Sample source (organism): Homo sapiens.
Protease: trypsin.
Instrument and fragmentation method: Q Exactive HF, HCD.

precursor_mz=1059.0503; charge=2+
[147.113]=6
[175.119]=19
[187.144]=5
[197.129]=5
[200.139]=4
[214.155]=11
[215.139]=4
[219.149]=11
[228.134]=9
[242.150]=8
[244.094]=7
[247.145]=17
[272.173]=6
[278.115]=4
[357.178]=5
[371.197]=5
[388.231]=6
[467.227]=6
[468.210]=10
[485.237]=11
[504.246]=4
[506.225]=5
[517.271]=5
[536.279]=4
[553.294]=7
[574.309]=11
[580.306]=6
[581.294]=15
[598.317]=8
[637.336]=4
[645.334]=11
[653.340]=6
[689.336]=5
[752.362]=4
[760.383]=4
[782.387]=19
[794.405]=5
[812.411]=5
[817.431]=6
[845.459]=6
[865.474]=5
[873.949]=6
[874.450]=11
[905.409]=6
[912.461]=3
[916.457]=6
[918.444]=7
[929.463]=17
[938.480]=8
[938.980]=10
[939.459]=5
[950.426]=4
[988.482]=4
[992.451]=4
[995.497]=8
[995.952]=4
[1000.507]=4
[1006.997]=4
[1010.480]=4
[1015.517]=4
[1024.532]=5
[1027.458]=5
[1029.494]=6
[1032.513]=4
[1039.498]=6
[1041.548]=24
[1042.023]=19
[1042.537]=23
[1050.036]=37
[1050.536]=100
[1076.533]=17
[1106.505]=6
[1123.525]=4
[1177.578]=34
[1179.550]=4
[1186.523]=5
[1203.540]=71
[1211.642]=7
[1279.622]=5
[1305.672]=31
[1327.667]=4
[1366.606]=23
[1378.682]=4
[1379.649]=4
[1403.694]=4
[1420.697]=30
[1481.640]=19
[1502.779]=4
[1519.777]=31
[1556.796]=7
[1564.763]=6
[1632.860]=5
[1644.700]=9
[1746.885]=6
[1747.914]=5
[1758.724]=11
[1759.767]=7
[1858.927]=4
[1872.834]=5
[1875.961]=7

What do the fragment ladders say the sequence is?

The precursor at m/z 1059.0503 with charge 2+ has a neutral mass of 2116.086 Da.

Series: y; read from: C-terminus; start: water plus a proton (19.018):
y1 175.119: +156.101 = R
y3 388.231: +213.112 = a gap that could be G + R, or N + V
y4 517.271: +129.040 = E
y5 645.334: +128.063 = Q
y6 782.387: +137.053 = H
y7 929.463: +147.076 = F
y8 1076.533: +147.070 = F
y9 1177.578: +101.045 = T
y10 1305.672: +128.094 = K
y11 1420.697: +115.025 = D
y12 1519.777: +99.080 = V
y13 1632.860: +113.083 = L/I
y14 1746.885: +114.025 = N
How far from the last y ion to MH+? 370.21 = a stretch of undetermined residues

b ladder, starting at 1.007 for a proton, read from the N-terminus:
b2 242.150: +241.143 = a gap that could be L/I + Q
b3 371.197: +129.047 = E
b4 485.237: +114.040 = N
b5 598.317: +113.080 = L/I
b7 812.411: +214.094 = a gap that could be D + V
b9 1041.548: +229.137 = a gap that could be K + T

Together the steps give [241.143 Da]ENLVDKTFFHQE[213.112 Da]R, with each open stretch written as its mass. L is written for L/I.

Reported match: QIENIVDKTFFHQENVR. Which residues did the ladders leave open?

241.143: QI, 241.143 by calculation
213.112: NV, 213.111 by calculation
The peptide's calculated mass is 2116.070 Da.

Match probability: 99%
Peak labels:
y(1) +R: 175.119
y(3) +NV: 388.231
y(4) +E: 517.271
y(5) +Q: 645.334
y(6) +H: 782.387
y(7) +F: 929.463
y(8) +F: 1076.533
y(9) +T: 1177.578
y(10) +K: 1305.672
y(10)++: 653.340
y(11) +D: 1420.697
y(12) +V: 1519.777
y(12)++: 760.383
y(13) +I: 1632.860
y(14) +N: 1746.885
y(14)++: 873.949
y(15) +E: 1875.961
y(15)++: 938.480
b(2) +QI: 242.150
b(3) +E: 371.197
b(4) +N: 485.237
b(5) +I: 598.317
b(7) +VD: 812.411
b(9) +KT: 1041.548
y(11)-NH3: 1403.694
y(15)-NH3: 1858.927
b(4)-H2O: 467.227
b(4)-NH3: 468.210
b(5)-H2O: 580.306
b(5)-NH3: 581.294
b(7)-H2O: 794.405
b(9)-NH3: 1024.532
a(2): 214.155
precursor-H2O++: 1050.036
precursor-NH3++: 1050.536
int(NI-CO): 200.139
int(NI): 228.134
int(EN): 244.094
int(IEN): 357.178
y(14)++ isotope: 874.450
y(15)++ isotope: 938.980